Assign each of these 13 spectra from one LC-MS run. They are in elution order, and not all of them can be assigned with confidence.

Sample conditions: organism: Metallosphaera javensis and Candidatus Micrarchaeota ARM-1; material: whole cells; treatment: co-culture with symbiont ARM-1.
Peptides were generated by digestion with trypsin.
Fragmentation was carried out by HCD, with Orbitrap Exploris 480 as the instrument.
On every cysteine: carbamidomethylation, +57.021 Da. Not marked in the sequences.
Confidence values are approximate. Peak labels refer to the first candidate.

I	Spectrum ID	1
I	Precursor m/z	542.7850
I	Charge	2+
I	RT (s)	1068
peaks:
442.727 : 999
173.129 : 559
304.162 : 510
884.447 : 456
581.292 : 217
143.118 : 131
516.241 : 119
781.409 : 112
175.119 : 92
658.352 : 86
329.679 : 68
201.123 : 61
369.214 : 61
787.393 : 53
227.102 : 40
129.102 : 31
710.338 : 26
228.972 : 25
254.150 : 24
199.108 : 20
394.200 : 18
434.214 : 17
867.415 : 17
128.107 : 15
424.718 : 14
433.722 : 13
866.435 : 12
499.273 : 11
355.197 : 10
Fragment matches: 175.119 [y1 +R], 304.162 [y2 +E], 516.241 [y4 +PD], 658.352 [y5 +K[Methyl]], 329.679 [y5++], 787.393 [y6 +E], 394.200 [y6++], 884.447 [y7 +P], 442.727 [y7++], 499.273 [y8++ +L], 201.123 [b2 +SL], 781.409 [b7], 866.435 [y7-H2O], 867.415 [y7-NH3], 433.722 [y7-H2O++], 434.214 [y7-NH3++], 173.129 [a2], 199.108 [int PE-CO], 227.102 [int PE], 355.197 [int K[Methyl]PD], 369.214 [int PEK[Methyl]], 581.292 [int PEK[Methyl]PD], 710.338 [int PEK[Methyl]PDE]
Match: SLPEK[Methyl]PDER
Probability correct: 90%
Molecular formula: C46H77N13O17
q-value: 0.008
Order not shown by the fragments: P6-D7

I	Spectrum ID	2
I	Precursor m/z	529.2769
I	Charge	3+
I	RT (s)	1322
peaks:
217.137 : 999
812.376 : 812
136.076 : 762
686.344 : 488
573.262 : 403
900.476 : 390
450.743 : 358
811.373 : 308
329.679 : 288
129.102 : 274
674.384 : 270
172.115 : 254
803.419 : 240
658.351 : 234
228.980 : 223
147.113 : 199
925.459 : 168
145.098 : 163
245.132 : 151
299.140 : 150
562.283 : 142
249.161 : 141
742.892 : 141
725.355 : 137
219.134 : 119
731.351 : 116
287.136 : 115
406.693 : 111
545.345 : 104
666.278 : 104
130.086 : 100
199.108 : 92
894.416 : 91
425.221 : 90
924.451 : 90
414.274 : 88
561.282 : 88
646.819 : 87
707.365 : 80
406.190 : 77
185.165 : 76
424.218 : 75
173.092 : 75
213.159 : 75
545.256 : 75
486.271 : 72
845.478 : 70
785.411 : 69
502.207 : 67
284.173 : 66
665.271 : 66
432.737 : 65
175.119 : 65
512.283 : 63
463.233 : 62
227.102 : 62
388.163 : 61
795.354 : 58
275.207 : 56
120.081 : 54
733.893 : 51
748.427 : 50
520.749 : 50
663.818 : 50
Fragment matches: 147.113 [y1 +K], 545.345 [y4 +E[Methyl]RV], 674.384 [y5 +E], 803.419 [y6 +E], 900.476 [y7 +P], 450.743 [y7++], 707.365 [y11++], 742.892 [y12++ +A], 173.092 [b2 +TA], 573.262 [b5 +DRE], 287.136 [b5++], 686.344 [b6 +I], 129.102 [y1-H2O], 130.086 [y1-NH3], 785.411 [y6-H2O], 733.893 [y12-H2O++], 894.416 [b8-H2O], 145.098 [a2], 658.351 [a6]
Match: TADREIPEEE[Methyl]RVK
Probability correct: 45%
Alternatives: TADREIPEEER[Methyl]VK (prob. 30%); TADREIPEE[Methyl]ERVK (prob. 5%)
Positional isomers that this scan does not fully resolve.

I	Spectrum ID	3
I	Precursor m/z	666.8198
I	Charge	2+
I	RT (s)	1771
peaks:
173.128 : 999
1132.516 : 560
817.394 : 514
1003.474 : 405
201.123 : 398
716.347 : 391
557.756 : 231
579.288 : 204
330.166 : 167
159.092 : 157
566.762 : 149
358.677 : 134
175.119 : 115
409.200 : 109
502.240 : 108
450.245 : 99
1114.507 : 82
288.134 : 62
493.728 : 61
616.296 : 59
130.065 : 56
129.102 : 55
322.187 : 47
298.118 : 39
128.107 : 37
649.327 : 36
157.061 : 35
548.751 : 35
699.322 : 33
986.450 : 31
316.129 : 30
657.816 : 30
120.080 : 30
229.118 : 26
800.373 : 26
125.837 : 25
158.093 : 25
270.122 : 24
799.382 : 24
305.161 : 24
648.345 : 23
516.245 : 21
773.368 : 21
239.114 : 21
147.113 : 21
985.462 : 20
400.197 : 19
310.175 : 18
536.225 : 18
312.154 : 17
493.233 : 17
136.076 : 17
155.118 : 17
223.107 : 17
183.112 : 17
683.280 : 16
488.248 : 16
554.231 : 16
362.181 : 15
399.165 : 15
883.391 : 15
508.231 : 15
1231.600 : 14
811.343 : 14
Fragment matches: none made
Match: no confident match

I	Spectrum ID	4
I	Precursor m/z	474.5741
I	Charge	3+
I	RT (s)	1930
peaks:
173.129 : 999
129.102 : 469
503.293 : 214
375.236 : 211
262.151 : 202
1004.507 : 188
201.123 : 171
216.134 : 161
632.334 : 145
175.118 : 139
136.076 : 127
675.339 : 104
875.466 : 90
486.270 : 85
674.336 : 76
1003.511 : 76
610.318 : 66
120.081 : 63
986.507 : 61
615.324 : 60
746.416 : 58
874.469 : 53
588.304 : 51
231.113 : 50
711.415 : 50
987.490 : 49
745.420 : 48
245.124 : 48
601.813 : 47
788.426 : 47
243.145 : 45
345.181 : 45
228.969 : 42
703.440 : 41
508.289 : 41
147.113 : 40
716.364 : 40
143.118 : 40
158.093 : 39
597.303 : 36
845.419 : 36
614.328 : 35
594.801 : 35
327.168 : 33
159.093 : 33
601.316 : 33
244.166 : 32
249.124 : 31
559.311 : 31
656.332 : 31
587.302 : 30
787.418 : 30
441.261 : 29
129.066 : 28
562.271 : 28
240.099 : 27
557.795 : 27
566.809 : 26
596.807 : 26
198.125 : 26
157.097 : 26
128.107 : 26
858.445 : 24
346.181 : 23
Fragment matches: none made
Match: no confident match

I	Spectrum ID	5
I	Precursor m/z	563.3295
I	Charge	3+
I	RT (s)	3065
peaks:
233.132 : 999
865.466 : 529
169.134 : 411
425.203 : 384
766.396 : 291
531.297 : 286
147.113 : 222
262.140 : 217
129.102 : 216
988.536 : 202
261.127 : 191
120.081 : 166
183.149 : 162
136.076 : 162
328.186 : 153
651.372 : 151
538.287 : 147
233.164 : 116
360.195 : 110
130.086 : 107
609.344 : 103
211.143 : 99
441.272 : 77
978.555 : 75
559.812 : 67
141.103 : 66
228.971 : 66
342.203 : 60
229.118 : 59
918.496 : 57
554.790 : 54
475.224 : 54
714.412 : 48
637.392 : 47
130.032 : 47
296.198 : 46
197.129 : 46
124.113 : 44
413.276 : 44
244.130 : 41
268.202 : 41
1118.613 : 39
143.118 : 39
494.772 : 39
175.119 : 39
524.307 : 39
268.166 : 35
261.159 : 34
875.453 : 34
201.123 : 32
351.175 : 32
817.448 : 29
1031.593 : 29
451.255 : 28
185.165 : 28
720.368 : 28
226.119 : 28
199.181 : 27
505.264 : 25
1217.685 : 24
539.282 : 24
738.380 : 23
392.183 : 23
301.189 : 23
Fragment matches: 175.119 [y1 +R], 817.448 [y7], 918.496 [y8 +T], 1031.593 [y9 +I], 1118.613 [y10 +S], 559.812 [y10++], 1217.685 [y11 +V], 609.344 [y11++], 714.412 [y13++ +PI], 261.159 [b2 +FI], 233.164 [a2], 120.081 [imm. F]
Match: FIPIVSITGENVTK[Methyl]R
Probability correct: 30%
Alternatives: FIPIVSITGE[Methyl]NVTKR (prob. 10%)
Positional isomers that this scan does not fully resolve.

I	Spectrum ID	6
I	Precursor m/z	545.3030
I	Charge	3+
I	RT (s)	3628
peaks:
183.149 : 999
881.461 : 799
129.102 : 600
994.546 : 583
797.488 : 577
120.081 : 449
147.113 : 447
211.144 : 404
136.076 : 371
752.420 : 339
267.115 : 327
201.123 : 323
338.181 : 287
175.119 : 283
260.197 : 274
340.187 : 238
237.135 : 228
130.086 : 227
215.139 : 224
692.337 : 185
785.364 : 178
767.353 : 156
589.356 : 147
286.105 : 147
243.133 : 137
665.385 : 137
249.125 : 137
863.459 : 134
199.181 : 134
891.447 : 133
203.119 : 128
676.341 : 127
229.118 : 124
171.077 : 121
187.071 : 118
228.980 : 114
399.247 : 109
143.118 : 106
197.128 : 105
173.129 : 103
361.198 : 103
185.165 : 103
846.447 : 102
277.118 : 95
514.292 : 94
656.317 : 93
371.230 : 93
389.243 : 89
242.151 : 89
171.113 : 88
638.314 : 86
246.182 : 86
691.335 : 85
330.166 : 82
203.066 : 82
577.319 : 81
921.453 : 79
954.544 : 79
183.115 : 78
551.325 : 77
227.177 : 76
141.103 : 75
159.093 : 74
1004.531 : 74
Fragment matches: 147.113 [y1 +K], 246.182 [y2 +V], 577.319 [b4], 692.337 [b5 +D], 638.314 [b10++], 129.102 [y1-H2O], 130.086 [y1-NH3], 136.076 [imm. Y], 159.093 [imm. W]
Match: KWYVDLDNIQIVK
Probability correct: 70%

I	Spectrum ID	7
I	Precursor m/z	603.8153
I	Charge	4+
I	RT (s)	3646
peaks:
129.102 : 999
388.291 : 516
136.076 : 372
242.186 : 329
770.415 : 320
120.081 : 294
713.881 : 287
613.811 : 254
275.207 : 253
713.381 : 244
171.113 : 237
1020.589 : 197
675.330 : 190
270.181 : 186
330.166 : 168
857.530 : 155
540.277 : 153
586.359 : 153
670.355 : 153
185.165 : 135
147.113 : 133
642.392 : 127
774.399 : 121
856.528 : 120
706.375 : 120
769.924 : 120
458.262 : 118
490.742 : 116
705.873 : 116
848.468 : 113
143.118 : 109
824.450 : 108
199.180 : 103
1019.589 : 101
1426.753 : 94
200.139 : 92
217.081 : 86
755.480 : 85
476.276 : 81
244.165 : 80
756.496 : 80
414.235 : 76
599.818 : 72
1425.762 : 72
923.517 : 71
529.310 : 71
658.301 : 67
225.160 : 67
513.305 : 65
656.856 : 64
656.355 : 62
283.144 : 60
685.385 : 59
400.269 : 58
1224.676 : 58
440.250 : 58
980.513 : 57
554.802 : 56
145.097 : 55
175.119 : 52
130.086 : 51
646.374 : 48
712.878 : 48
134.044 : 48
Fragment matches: 134.044 [y1 +D], 675.330 [y6], 774.399 [y7 +V], 490.742 [b8++], 540.277 [b9++ +V], 613.811 [b10++ +F], 670.355 [b11++ +L], 705.873 [b12++ +A], 658.301 [y6-NH3], 199.180 [a2], 120.081 [imm. F], 706.375 [b12++ M+1]
Match: ILEDTRHDVFLAEVVGK[Methyl]VDQD
Probability correct: 20%
Alternatives: ILEDTRHDVFLAEVVGKVD[Methyl]QD (prob. 15%)
Positional isomers that this scan does not fully resolve.

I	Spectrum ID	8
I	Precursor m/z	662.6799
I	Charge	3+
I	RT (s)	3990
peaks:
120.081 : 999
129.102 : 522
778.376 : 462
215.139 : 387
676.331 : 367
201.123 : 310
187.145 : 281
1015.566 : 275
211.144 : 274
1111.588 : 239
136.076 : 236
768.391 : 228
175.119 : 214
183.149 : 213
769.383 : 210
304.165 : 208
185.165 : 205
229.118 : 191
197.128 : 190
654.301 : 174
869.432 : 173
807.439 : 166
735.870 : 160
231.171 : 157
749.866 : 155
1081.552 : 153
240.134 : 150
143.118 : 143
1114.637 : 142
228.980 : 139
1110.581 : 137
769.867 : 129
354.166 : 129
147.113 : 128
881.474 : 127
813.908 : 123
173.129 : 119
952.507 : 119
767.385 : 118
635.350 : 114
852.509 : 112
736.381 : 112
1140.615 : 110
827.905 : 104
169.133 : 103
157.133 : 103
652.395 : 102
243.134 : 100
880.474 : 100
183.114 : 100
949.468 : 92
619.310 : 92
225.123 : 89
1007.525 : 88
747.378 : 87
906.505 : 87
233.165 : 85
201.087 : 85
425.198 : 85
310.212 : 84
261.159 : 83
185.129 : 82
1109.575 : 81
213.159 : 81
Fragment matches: 231.171 [y2 +IV], 1007.525 [b8], 619.310 [b10++ +TE], 676.331 [b11++ +N], 749.866 [b12++ +F], 778.376 [b13++ +G], 827.905 [b14++ +V], 213.159 [y2-H2O], 240.134 [b2-H2O], 769.867 [b13-NH3++], 869.432 [b15-H2O++], 304.165 [int FGV], 120.081 [imm. F]
Match: KEEAM[Oxidation]K[Methyl]FLTENFGVTIV
Probability correct: 55%
Alternatives: KEE[Methyl]AM[Oxidation]KFLTENFGVTIV (prob. 20%); KE[Methyl]EAM[Oxidation]KFLTENFGVTIV (prob. 5%); K[Methyl]EEAM[Oxidation]KFLTENFGVTIV (prob. 5%)
Positional isomers that this scan does not fully resolve.

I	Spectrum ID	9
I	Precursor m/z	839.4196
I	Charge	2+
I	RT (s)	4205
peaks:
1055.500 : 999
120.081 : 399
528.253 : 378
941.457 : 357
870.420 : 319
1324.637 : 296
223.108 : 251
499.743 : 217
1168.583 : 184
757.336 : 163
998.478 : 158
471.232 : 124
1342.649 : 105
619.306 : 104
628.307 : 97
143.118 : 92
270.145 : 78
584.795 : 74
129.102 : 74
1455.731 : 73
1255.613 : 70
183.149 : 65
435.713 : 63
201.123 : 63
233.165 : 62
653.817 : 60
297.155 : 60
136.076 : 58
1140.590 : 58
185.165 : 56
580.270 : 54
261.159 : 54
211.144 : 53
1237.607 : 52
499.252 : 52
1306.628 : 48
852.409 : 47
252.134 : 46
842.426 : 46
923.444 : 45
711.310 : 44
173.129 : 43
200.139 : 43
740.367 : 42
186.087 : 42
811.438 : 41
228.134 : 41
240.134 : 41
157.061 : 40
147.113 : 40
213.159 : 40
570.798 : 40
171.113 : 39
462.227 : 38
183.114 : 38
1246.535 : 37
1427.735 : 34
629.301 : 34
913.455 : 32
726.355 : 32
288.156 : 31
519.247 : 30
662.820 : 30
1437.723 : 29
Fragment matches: 223.108 [y2 +FG], 200.139 [b2 +K[Methyl]G], 499.252 [b5 +PSD], 757.336 [b7 +EE], 870.420 [b8 +I], 435.713 [b8++], 941.457 [b9 +A], 471.232 [b9++], 998.478 [b10 +G], 499.743 [b10++], 1055.500 [b11 +G], 528.253 [b11++], 1168.583 [b12 +L], 584.795 [b12++], 1255.613 [b13 +S], 628.307 [b13++], 1342.649 [b14 +S], 1455.731 [b15 +L], 183.114 [b2-NH3], 852.409 [b8-H2O], 923.444 [b9-H2O], 462.227 [b9-H2O++], 519.247 [b11-H2O++], 1237.607 [b13-H2O], 619.306 [b13-H2O++], 1324.637 [b14-H2O], 662.820 [b14-H2O++], 1437.723 [b15-H2O], 842.426 [a8], 1140.590 [a12], 1427.735 [a15], 143.118 [int GL-CO], 171.113 [int GL], 173.129 [int LS-CO], 186.087 [int AGG], 201.123 [int LS], 228.134 [int GGL], 233.165 [int LF-CO], 261.159 [int LF], 270.145 [int LSS-H2O], 288.156 [int LSS], 120.081 [imm. F]
Match: K[Methyl]GPSDEEIAGGLSSLFG
Probability correct: 80%
Alternatives: KGPSD[Methyl]EEIAGGLSSLFG (prob. 5%)
Positional isomers that this scan does not fully resolve.

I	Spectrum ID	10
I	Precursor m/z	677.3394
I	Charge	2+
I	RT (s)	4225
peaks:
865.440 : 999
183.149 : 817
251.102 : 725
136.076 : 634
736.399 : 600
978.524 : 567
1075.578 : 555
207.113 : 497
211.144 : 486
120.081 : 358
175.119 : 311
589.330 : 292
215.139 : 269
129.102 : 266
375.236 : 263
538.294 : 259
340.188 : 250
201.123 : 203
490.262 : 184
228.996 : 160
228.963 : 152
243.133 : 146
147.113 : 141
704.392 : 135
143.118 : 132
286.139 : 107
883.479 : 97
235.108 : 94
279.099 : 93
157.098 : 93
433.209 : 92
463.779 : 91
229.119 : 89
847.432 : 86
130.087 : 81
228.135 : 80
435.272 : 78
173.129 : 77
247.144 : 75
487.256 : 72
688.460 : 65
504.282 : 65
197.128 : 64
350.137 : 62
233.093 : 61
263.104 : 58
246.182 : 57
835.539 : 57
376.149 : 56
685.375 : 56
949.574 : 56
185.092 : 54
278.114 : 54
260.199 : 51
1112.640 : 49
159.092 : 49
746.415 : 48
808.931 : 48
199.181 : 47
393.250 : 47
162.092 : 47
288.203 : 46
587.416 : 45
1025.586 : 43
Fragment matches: 175.119 [y1 +R], 288.203 [y2 +I], 375.236 [y3 +S], 490.262 [y4 +N[Deamidated]], 589.330 [y5 +V], 736.399 [y6 +F], 865.440 [y7 +E], 978.524 [y8 +L], 1075.578 [y9 +P], 538.294 [y9++], 279.099 [b2 +DY], 376.149 [b3 +P], 847.432 [y7-H2O], 251.102 [a2], 173.129 [int SI-CO], 183.149 [int PL-CO], 201.123 [int SI], 211.144 [int PL], 215.139 [int LE-CO], 243.133 [int LE], 247.144 [int FV], 340.188 [int PLE], 487.256 [int PLEF], 120.081 [imm. F], 136.076 [imm. Y]
Match: DYPLEFVN[Deamidated]SIR
Probability correct: 99%
Molecular formula: C62H92N14O20
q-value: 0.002
Order not shown by the fragments: D1-Y2

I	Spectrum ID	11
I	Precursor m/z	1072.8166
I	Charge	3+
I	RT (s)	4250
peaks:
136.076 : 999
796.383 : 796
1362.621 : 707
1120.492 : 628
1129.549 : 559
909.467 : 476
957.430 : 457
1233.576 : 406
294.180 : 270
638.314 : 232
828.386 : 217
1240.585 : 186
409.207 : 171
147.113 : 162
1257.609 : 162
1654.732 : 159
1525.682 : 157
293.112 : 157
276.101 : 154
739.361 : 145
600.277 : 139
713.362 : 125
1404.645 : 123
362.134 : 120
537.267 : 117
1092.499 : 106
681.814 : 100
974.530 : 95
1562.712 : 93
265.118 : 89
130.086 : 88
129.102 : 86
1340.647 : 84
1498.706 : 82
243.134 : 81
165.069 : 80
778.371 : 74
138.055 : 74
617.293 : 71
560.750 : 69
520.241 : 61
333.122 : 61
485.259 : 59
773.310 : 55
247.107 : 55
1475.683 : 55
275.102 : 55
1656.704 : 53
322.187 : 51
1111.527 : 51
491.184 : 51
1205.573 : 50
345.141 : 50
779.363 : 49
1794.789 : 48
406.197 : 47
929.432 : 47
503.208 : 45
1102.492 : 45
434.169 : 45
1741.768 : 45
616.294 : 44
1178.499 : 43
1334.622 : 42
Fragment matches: 147.113 [y1 +K], 294.180 [y2 +F], 409.207 [y3 +D], 537.267 [y4 +Q], 638.314 [y5 +T], 739.361 [y6 +T], 796.383 [y7 +G], 909.467 [y8 +L], 1129.549 [y10 +GY], 1257.609 [y11 +Q], 600.277 [b5], 713.362 [b6 +L], 129.102 [y1-H2O], 130.086 [y1-NH3], 520.241 [y4-NH3], 778.371 [y7-H2O], 779.363 [y7-NH3], 1240.585 [y11-NH3], 1525.682 [b26-H2O++], 243.134 [int LE], 265.118 [int EY-CO], 275.102 [int EY-H2O], 293.112 [int EY], 345.141 [int TQD], 406.197 [int EYL], 136.076 [imm. Y]
Match: ALYHDLEEYLEYESAMQGYLGTTQDFK at M+2
Probability correct: 85%
Molecular formula: C145H208N32O49S
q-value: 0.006
Order not shown by the fragments: A1-D5, E7-M16, G18-Y19

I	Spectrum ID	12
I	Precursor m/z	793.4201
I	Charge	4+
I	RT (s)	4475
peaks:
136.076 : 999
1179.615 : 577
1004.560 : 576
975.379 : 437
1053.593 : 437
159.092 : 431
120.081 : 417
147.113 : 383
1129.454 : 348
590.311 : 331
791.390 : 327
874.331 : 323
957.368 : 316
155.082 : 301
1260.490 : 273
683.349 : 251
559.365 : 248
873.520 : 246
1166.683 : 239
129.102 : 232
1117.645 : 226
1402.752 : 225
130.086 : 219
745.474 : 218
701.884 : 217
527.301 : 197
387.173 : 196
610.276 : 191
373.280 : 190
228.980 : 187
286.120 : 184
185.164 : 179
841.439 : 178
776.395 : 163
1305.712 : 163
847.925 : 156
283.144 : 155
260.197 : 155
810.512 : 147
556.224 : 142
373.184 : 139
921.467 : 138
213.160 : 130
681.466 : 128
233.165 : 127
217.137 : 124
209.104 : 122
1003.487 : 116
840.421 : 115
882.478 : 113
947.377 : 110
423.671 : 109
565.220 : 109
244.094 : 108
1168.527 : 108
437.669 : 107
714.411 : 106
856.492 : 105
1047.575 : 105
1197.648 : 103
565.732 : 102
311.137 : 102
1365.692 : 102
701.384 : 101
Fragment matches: 147.113 [y1 +K], 882.478 [y7], 1179.615 [y10 +PAE], 590.311 [y10++], 1365.692 [y11 +W], 683.349 [y11++], 791.390 [y13++ +TD], 847.925 [y14++ +I], 921.467 [y15++ +F], 213.160 [b2 +VL], 681.466 [b6], 810.512 [b7 +E], 1053.593 [b9 +QD], 527.301 [b9++], 1166.683 [b10 +L], 129.102 [y1-H2O], 130.086 [y1-NH3], 185.164 [a2], 244.094 [int QD], 283.144 [int YF-CO], 311.137 [int YF], 120.081 [imm. F], 136.076 [imm. Y], 159.092 [imm. W]
Match: VLNK[Methyl]VLEQDLYFITDWPAEARPFYTK
Probability correct: 35%

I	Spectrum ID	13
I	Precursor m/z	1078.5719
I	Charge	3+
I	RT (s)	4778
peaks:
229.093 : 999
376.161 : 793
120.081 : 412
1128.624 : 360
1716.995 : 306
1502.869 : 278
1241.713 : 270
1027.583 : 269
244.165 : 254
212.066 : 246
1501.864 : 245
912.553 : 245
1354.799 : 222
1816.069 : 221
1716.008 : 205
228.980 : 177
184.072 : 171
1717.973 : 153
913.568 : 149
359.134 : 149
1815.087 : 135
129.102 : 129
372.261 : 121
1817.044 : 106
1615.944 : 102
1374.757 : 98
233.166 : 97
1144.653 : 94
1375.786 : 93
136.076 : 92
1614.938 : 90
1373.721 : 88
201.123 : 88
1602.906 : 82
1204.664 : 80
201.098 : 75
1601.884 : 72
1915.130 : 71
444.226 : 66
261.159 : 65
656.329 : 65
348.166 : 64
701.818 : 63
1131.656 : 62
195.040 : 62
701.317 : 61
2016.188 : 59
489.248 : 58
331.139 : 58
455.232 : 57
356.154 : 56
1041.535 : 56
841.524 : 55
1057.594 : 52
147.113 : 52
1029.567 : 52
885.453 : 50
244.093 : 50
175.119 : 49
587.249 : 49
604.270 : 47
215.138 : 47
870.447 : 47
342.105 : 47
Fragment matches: 147.113 [y1 +K], 244.165 [y2 +P], 372.261 [y3 +K], 841.524 [y7], 912.553 [y8 +A], 1027.583 [y9 +N[Deamidated]], 1128.624 [y10 +T], 1241.713 [y11 +L], 1354.799 [y12 +L], 1501.864 [y13 +F], 1614.938 [y14 +L], 1716.008 [y15 +T], 1815.087 [y16 +V], 1144.653 [y21++], 229.093 [b2 +NN], 376.161 [b3 +F], 489.248 [b4 +L], 604.270 [b5 +D], 129.102 [y1-H2O], 212.066 [b2-NH3], 359.134 [b3-NH3], 587.249 [b5-NH3], 201.098 [a2], 348.166 [a3], 201.123 [int TV], 215.138 [int TL], 233.166 [int FL-CO], 244.093 [int EN], 261.159 [int FL], 120.081 [imm. F], 1502.869 [y13 M+1], 1615.944 [y14 M+1]
Match: NNFLDENVSDATVVTLFLLTN[Deamidated]ANELLKPK
Probability correct: 98%
Molecular formula: C145H233N35O48
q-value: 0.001
Order not shown by the fragments: E6-V8, S9-V13, N23-L26